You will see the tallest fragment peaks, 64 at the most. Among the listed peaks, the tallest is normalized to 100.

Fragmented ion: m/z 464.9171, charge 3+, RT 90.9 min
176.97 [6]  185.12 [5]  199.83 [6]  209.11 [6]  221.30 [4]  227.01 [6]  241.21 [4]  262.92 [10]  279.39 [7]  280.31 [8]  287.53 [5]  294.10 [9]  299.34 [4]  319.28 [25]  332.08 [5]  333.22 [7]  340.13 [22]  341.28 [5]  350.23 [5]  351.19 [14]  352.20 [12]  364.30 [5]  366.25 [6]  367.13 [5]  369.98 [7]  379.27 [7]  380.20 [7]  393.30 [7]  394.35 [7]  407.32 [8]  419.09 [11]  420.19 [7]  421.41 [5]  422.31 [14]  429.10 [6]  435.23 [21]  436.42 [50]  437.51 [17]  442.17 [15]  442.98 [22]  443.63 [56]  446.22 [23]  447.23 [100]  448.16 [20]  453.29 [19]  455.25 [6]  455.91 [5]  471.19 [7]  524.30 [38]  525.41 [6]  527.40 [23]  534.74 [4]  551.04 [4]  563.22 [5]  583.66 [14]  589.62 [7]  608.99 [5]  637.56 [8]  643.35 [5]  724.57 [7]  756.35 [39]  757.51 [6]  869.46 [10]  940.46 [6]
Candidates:
1. APDEETLIALLAH [0.99]
Modifications: none | Formula: C62H101N15O21 | Explained intensity: 31% | Bond coverage: 6 of 12 | From protein: Peptidyl-tRNA hydrolase 2, mitochondrial (PTRH2, Q9Y3E5) | Measured neutral mass: 1391.729 Da | Residues whose order the peaks leave open: A1-T6, A12-H13
Matched peaks: 756.35 b(7), 524.30 y(5), 319.28 y(6)++, 527.40 b(10)++, 340.13 y(3), 435.23 b(8)++ or y(4)-H2O, 453.29 y(4), 583.66 b(11)++, 869.46 b(8), 262.92 y(5)++, 637.56 y(6), 757.51 b(7) iso1, 525.41 y(5) iso1, 940.46 b(9), 209.11 y(2)-H2O, 643.35 b(6)

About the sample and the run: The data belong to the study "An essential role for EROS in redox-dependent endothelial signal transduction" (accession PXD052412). The sample was taken from Homo sapiens. Sample details: strain: HUVEC; material: cells. Peptides were produced with trypsin as the protease. For these measurements the instrument was LTQ Orbitrap Elite and fragmentation was done by CID. Fragment m/z values are accurate only to about 0.5.